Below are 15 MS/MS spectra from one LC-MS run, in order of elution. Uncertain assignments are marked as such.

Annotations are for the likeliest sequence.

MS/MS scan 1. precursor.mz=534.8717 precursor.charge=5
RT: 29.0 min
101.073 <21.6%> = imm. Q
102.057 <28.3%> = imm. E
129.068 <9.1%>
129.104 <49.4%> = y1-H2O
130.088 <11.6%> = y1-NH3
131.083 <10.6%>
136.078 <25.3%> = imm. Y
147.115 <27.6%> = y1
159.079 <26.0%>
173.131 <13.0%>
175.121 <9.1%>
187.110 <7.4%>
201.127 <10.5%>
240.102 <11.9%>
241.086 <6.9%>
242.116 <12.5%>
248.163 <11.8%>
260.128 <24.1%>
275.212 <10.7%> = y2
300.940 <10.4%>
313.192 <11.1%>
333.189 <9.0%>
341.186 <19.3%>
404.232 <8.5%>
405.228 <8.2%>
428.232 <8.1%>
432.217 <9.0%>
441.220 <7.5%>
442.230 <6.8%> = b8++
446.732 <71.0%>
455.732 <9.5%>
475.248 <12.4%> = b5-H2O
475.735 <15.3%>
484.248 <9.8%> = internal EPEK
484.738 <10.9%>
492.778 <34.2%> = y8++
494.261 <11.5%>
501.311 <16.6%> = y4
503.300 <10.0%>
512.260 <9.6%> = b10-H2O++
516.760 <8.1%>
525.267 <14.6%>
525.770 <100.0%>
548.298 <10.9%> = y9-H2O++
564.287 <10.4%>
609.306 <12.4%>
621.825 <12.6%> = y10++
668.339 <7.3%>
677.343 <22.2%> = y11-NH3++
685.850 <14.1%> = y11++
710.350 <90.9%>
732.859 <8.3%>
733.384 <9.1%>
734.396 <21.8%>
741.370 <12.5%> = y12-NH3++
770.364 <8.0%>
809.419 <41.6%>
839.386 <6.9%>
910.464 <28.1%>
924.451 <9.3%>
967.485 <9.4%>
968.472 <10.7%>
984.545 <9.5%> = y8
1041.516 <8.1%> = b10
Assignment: IGGQHLNYSAEQQEEPEKEPEKK as its M+2 isotope (0.90)
Calculated mass: 2667.2776 Da
Explained intensity: 32%
Observed mass: 2669.322 Da (M+2 peak)
Order taken from the database: I1-Y8, S9-A10, E11-Q12, P16-E19, P20-E21

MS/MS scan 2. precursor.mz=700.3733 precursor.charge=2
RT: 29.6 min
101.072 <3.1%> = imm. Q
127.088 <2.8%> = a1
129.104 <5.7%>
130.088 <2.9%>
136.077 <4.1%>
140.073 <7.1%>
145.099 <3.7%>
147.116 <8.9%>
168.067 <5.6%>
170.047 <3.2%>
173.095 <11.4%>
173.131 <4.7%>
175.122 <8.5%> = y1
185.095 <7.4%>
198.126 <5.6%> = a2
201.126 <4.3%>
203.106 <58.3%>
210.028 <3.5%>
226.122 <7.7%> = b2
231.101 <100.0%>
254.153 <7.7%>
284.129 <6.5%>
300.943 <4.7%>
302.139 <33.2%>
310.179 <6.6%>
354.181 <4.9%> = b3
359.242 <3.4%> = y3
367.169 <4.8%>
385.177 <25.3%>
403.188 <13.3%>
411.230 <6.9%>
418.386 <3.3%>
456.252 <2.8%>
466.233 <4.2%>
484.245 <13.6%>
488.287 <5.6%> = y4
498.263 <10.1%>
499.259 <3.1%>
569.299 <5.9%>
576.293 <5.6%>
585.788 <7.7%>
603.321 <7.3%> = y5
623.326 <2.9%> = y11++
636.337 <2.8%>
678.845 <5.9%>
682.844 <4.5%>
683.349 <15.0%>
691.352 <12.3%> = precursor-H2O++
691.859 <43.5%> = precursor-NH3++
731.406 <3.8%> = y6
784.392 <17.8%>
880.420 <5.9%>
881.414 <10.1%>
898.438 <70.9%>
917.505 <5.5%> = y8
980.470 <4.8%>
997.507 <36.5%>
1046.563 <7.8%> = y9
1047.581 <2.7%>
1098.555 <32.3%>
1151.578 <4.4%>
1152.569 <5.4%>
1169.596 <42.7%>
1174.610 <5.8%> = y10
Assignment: (+26.02)-QAQESVKDEAIR (0.75)
Observed mass: 1398.732 Da

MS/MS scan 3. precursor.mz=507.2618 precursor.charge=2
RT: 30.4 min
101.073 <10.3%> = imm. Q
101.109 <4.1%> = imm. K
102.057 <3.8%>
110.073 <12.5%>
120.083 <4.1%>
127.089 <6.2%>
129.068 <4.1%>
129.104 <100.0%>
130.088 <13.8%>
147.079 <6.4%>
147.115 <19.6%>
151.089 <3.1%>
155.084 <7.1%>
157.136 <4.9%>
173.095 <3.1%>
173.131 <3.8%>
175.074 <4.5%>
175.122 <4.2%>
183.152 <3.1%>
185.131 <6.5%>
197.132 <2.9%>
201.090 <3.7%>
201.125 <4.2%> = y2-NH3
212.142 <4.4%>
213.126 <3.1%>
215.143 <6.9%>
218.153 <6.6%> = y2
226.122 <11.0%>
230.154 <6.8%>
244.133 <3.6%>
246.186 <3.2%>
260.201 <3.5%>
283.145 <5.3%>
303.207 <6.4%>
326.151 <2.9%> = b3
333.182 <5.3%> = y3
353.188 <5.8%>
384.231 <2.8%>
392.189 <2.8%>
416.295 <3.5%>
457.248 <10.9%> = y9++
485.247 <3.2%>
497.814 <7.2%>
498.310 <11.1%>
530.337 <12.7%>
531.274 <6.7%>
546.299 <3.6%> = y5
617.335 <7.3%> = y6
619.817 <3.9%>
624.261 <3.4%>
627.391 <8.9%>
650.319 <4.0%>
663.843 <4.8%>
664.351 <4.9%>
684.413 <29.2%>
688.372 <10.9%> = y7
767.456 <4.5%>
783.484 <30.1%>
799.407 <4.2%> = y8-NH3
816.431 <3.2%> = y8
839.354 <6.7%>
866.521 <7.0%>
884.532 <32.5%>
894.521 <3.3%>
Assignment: (+43.01)-GPQAANVDKA (0.40)
Observed mass: 1012.509 Da

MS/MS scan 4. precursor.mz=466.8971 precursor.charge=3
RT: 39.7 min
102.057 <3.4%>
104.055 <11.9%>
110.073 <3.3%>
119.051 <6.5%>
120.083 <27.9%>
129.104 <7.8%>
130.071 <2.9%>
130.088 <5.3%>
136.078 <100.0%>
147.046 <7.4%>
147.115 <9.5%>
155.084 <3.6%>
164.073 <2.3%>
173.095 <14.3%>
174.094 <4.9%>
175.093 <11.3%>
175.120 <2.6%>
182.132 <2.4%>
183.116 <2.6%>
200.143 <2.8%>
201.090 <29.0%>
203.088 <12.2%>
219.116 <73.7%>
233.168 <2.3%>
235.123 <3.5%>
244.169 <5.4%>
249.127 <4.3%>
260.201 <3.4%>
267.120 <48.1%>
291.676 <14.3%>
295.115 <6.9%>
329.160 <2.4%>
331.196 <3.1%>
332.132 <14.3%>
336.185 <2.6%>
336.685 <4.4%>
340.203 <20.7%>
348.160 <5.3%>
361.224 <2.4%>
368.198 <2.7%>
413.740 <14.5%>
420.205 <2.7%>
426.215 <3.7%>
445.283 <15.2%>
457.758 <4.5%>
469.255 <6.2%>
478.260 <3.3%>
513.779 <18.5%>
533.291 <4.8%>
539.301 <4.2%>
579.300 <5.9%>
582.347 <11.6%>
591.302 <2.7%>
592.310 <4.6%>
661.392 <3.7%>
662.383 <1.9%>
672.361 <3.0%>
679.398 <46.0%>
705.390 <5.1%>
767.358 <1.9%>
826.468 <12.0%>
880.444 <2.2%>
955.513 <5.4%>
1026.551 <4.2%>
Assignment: no peptide assigned
Observed mass: 1397.669 Da

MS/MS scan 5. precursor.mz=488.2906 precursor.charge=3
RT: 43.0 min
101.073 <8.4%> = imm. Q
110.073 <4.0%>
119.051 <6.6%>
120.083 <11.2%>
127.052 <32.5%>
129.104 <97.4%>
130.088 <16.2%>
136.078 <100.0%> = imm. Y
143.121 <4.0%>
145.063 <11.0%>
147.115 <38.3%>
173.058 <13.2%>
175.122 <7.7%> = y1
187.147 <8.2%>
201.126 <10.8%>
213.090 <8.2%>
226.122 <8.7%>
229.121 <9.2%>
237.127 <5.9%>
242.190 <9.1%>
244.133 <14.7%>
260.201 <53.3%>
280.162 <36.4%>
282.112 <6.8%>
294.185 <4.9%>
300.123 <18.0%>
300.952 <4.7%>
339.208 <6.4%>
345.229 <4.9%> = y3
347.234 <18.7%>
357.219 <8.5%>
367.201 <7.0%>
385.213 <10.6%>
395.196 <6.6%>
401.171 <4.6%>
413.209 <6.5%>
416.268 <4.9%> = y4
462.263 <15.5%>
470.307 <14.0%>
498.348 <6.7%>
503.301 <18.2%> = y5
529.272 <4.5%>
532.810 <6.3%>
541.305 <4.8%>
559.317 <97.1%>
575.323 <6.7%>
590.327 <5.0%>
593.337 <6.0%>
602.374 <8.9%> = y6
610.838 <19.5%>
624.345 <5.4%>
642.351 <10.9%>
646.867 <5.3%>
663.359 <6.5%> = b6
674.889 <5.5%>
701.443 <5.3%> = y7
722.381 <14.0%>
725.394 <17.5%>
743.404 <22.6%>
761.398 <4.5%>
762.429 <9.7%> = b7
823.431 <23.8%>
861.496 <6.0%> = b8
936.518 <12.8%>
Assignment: KGYQSVVVVSAIGR (0.85)
Calculated mass: 1461.8304 Da
Precursor mass error: +13.4 ppm
Explained intensity: 18%
Observed mass: 1461.850 Da
Order taken from the database: K1-V6, I12-G13

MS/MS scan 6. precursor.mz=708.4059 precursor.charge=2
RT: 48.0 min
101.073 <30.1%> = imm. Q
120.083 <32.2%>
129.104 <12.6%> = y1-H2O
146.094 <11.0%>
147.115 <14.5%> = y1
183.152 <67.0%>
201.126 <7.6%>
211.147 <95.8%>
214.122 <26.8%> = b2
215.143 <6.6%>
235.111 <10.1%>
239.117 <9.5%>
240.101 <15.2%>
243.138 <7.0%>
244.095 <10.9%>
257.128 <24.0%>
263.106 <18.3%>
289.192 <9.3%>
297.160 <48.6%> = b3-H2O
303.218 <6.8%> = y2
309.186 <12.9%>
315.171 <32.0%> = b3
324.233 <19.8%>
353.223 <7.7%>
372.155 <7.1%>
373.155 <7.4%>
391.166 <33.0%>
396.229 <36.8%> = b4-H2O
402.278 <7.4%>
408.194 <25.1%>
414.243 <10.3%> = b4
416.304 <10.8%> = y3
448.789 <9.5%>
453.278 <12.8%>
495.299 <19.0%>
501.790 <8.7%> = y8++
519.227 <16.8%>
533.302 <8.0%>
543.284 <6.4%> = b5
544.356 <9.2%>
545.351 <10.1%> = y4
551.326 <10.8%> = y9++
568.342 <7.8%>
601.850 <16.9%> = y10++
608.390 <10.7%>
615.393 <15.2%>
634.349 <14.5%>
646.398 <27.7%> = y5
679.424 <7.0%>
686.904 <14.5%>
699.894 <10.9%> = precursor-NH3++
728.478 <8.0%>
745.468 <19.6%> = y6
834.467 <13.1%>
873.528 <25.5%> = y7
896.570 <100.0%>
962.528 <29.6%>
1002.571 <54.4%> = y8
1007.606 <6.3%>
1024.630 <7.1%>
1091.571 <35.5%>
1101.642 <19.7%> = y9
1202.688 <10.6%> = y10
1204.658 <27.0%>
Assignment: (+43.01)-GLTVEQVTELRK (0.85)
Calculated mass: 1414.7780 Da
Precursor mass error: +13.6 ppm
Explained intensity: 36%
Organism: Brochothrix thermosphacta
Observed mass: 1414.797 Da
Order taken from the database: G1-L2

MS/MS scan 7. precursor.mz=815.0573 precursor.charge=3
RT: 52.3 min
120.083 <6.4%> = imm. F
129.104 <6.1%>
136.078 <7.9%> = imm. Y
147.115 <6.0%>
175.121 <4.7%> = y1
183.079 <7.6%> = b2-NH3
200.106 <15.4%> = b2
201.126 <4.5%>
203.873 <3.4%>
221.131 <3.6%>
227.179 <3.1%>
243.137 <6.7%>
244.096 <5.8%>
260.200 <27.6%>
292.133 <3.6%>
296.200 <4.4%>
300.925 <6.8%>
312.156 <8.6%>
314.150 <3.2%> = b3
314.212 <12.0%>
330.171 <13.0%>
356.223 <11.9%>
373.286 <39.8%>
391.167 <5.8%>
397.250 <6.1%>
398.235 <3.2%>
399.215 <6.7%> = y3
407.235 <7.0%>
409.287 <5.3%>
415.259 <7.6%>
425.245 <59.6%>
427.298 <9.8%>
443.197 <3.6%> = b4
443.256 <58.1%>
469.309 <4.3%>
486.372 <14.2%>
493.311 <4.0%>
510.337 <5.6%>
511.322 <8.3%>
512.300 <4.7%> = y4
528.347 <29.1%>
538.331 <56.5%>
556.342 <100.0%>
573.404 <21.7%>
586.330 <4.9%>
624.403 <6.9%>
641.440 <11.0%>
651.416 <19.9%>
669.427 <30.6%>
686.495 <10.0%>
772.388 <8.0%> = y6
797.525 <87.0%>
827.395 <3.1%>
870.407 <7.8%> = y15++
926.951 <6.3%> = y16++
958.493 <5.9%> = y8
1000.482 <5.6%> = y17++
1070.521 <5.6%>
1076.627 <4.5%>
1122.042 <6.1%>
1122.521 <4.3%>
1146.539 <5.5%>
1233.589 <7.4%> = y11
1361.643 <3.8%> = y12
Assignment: AQNEFLSYQQSGMSVMELSHR as its M+1 isotope (0.90)
Calculated mass: 2441.1104 Da
Explained intensity: 12%
Organism: Brochothrix thermosphacta
Observed mass: 2442.150 Da (M+1 peak)
Order taken from the database: A1-Q2, S7-Q9, S11-M13, S14-V15, M16-E17, S19-H20

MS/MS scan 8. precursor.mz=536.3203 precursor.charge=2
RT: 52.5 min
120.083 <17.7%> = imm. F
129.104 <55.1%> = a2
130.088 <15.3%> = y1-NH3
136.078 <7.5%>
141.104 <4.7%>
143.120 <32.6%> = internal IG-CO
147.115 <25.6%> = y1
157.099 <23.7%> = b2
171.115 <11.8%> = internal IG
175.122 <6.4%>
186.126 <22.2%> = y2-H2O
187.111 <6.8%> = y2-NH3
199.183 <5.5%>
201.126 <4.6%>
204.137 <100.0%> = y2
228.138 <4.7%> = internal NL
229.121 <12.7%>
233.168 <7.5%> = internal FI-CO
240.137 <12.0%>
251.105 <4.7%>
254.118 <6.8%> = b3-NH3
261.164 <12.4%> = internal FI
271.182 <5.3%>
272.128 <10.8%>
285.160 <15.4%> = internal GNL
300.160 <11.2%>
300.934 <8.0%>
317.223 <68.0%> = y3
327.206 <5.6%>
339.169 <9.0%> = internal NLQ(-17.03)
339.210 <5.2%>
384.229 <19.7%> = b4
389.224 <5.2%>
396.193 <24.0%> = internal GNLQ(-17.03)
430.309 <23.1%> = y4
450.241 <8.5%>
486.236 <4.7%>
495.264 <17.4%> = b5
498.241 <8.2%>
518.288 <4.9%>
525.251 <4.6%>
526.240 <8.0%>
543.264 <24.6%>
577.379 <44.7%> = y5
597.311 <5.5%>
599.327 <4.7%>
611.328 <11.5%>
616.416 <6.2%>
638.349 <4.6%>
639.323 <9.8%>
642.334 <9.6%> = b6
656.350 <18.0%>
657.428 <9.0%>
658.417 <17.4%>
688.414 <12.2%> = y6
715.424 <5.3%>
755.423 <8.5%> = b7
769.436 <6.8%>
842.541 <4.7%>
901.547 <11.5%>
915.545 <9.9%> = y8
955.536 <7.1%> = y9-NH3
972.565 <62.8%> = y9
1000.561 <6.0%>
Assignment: VGNLQ(-17.03)FIIGK (0.70); else VGN(-17.03)LQFIIGK (0.20)
The site of the modification is ambiguous.
Organism: Brochothrix thermosphacta
Observed mass: 1070.626 Da

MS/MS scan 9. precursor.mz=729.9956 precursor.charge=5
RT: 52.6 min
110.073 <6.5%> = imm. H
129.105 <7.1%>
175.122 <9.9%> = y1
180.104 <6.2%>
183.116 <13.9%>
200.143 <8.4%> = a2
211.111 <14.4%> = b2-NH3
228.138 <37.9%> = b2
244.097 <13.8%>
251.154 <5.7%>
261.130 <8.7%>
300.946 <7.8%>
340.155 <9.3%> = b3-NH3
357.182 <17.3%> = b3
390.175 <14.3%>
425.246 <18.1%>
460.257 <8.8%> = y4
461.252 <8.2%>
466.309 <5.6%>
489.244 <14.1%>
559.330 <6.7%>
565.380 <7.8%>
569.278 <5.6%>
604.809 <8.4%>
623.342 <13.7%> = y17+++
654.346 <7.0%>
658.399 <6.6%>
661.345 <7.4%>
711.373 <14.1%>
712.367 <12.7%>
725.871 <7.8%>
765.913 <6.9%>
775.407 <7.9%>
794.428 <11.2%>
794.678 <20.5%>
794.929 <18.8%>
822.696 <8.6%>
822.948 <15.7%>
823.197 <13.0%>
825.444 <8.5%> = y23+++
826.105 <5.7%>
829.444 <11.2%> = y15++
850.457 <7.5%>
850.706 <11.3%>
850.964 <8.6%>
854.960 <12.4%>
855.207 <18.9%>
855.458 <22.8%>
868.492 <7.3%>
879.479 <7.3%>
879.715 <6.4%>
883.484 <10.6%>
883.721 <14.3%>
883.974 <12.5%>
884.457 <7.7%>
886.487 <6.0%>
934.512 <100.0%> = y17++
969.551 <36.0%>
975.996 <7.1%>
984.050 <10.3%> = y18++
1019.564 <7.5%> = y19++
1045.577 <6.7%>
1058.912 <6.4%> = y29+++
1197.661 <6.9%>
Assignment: LNELDTENIKPTTHAVPLTNVLREDVAAEGLDR as its M+2 isotope (0.80); else LNELDTEN(+0.98)IKPTTHAVPLTNVLREDVAAEGLDR as its M+1 isotope (0.10)
Either deamidation, or the instrument picked a heavier isotope.
Organism: Brochothrix thermosphacta
Observed mass: 3644.942 Da (M+2 peak)

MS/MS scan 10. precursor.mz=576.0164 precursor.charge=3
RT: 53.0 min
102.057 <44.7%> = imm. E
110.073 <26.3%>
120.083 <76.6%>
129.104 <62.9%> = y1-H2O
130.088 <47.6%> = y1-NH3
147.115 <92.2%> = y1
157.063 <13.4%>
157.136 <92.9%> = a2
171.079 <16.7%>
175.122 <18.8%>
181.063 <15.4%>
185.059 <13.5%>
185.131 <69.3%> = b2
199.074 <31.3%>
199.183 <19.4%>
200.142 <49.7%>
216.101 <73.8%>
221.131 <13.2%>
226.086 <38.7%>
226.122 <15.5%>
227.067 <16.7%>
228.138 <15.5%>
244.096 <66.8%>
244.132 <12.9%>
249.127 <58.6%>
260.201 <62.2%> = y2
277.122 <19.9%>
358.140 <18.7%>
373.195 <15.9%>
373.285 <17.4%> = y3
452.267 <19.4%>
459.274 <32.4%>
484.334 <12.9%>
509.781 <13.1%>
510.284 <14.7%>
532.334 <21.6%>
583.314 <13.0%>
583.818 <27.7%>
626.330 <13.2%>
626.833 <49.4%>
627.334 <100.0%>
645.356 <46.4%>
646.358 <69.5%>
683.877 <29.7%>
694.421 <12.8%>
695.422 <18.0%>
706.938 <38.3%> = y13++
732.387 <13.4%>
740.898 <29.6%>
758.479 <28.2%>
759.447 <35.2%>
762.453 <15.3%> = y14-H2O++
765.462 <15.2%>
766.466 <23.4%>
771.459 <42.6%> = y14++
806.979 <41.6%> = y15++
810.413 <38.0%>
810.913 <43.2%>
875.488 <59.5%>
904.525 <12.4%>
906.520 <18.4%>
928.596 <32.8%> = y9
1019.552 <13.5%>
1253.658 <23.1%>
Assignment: LAEGIEK(+57.02)GIANSILIK (0.50); else LAEGIE(+57.02)KGIANSILIK (0.20)
The site of the modification is ambiguous.
Observed mass: 1725.027 Da

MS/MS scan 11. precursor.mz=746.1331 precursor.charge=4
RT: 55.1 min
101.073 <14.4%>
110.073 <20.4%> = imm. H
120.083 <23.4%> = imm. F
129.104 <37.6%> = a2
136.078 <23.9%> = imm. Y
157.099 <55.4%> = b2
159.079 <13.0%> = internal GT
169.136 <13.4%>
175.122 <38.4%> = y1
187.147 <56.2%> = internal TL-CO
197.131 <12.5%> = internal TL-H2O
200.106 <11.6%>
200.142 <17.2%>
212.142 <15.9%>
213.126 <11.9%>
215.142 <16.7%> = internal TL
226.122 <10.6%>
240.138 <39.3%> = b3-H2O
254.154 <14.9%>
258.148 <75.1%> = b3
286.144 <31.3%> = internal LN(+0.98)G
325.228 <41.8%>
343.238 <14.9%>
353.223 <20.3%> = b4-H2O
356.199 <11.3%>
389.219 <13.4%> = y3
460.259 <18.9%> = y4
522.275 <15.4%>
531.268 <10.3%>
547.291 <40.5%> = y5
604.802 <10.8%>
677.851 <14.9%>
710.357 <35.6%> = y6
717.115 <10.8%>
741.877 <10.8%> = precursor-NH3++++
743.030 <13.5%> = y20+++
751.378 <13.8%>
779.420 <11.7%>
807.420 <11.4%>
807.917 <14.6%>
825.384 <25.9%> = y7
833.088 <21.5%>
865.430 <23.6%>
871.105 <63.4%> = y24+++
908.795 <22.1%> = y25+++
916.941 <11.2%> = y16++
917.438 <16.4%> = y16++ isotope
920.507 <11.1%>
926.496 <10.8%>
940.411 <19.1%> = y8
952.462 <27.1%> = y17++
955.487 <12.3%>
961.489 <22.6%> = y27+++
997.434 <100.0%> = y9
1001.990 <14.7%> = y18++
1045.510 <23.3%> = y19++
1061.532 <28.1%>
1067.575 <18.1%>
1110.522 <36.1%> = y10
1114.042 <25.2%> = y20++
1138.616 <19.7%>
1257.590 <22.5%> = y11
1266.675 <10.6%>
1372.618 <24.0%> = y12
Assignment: VGTLN(+0.98)GIVHSVAFANKDFLGDDYSAVDR (0.85); else VGTLNGIVHSVAFANKDFLGDDYSAVDR as its M+1 isotope (0.05)
Either deamidation, or the instrument picked a heavier isotope.
Calculated mass: 2980.4567 Da
Precursor mass error: +15.6 ppm
Explained intensity: 70%
Organism: Brochothrix thermosphacta
Observed mass: 2980.503 Da
Order taken from the database: N5-V8, F13-K16, V26-D27

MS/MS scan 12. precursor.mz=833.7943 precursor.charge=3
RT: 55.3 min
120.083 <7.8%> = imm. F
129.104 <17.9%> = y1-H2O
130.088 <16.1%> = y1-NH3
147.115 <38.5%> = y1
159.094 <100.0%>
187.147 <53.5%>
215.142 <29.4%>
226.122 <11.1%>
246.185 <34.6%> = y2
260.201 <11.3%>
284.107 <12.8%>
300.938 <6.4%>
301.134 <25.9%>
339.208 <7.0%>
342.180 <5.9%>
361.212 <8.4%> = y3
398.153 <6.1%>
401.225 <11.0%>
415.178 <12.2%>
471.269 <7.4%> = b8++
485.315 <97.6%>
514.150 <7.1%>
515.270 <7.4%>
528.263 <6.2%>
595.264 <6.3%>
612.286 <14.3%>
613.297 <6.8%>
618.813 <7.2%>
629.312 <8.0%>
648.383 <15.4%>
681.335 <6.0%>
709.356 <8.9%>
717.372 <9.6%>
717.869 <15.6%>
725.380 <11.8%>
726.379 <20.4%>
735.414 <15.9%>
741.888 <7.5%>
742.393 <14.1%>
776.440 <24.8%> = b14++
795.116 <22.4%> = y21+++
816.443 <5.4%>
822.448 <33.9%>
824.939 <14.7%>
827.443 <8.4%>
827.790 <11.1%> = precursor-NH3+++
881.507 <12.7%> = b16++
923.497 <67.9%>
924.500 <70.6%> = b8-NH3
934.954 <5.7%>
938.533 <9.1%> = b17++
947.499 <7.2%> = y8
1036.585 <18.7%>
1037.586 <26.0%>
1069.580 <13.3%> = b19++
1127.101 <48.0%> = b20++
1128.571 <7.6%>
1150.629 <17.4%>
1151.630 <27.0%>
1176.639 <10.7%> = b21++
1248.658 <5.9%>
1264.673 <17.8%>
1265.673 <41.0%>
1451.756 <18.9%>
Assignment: DREAITVRPGTLLEPINFDDVK as its M+1 isotope (0.90)
Calculated mass: 2497.3177 Da
Explained intensity: 29%
Observed mass: 2498.361 Da (M+1 peak)
Order taken from the database: R2-R8, P9-E14, P15-I16, F18-D19

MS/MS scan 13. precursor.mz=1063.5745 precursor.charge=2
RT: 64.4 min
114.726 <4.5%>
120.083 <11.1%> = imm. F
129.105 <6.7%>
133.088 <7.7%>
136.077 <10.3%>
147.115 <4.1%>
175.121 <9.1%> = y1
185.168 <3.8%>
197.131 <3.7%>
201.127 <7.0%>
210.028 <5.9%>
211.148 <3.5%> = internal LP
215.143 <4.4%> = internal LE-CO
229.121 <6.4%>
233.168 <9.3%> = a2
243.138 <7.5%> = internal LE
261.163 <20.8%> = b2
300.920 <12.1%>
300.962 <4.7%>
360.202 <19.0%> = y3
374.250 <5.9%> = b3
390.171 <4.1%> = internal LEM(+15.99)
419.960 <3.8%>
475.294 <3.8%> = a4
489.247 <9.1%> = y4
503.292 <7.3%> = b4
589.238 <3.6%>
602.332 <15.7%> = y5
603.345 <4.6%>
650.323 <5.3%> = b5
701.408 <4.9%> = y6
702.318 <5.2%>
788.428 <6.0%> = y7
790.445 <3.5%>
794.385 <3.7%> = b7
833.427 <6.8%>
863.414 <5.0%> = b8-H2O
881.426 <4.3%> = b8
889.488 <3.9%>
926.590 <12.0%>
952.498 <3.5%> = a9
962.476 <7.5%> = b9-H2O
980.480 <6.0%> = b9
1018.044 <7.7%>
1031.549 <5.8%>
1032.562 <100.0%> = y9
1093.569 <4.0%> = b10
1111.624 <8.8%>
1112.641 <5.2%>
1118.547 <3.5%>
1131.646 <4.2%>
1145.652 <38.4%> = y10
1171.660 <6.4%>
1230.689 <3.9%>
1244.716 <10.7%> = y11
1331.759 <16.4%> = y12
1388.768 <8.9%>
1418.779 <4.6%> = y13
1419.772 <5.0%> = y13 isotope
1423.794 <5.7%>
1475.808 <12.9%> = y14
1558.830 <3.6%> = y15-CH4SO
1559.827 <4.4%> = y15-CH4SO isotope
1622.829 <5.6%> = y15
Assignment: LFLEM(+15.99)GSSVLPFSVLEGQR as its M+1 isotope (0.99)
Calculated mass: 2124.0925 Da
Explained intensity: 68%
Observed mass: 2125.134 Da (M+1 peak)
Order taken from the database: L1-F2, P11-F12, G17-Q18

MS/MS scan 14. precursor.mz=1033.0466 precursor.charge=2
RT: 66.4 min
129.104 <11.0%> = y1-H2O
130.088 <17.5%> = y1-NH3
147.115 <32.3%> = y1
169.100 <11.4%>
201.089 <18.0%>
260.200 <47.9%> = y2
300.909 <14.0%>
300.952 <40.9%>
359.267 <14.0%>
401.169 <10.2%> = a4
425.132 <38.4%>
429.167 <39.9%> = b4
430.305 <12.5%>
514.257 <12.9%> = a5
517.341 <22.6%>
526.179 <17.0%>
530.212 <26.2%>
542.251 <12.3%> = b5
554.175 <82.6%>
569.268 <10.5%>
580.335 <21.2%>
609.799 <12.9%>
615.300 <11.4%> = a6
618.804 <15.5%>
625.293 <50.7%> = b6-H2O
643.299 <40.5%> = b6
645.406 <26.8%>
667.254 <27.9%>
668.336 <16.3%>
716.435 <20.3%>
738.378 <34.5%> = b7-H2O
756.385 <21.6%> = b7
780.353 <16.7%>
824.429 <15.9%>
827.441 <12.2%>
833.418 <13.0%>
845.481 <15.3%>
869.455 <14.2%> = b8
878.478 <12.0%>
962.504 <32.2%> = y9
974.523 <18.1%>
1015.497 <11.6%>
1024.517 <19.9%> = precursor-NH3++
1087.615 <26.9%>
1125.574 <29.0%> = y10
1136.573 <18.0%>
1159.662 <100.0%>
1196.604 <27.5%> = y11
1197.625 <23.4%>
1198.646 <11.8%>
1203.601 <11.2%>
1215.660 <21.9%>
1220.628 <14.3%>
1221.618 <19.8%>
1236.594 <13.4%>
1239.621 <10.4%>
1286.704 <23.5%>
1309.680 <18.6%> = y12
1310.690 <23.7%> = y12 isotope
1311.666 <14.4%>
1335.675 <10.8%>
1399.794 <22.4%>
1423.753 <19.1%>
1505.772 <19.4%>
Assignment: (+26.02)-EGTDITLIAYGAMVQESLK (0.90)
Calculated mass: 2064.0449 Da
Precursor mass error: +16.3 ppm
Explained intensity: 35%
Organism: Brochothrix thermosphacta
Observed mass: 2064.079 Da
Order taken from the database: E1-D4, G11-S17

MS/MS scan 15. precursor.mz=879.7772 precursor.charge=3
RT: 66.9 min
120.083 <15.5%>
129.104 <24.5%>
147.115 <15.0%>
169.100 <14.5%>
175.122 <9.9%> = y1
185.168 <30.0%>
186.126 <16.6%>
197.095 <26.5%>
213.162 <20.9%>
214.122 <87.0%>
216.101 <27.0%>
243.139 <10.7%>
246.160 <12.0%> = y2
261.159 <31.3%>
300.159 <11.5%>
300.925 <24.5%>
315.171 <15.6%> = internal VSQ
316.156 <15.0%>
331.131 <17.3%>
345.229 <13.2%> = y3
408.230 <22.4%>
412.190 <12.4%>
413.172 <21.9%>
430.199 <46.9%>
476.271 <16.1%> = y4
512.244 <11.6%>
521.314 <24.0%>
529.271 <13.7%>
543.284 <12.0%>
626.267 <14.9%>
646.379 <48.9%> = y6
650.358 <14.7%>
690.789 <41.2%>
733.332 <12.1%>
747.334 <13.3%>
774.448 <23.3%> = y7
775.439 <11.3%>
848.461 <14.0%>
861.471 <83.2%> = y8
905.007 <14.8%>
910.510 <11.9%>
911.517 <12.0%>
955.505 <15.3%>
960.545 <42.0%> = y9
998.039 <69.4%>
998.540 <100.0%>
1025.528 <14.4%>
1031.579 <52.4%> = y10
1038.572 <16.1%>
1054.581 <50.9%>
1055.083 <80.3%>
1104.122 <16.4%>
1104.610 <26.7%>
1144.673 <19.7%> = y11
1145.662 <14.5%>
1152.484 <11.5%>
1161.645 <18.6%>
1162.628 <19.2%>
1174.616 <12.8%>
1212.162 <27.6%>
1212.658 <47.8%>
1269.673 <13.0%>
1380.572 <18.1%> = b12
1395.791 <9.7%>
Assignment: IENQEGVDNIDEILAVSQGLMVAR plus an aluminium ion in place of three protons (+23.958 Da), site not determined (0.40)
Observed mass: 2636.310 Da

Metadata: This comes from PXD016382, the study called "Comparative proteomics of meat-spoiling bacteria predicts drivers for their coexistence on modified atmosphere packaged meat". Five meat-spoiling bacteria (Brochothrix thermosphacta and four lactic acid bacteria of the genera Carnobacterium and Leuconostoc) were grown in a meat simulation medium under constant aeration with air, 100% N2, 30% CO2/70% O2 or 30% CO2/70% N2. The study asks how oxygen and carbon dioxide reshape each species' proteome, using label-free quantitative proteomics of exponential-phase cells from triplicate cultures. Conditions of this sample: material: bacterial cells; medium: meat simulation medium; time: exponential growth phase. Peptides were produced with trypsin as the protease. Recorded with HCD fragmentation (instrument: Q Exactive HF-X).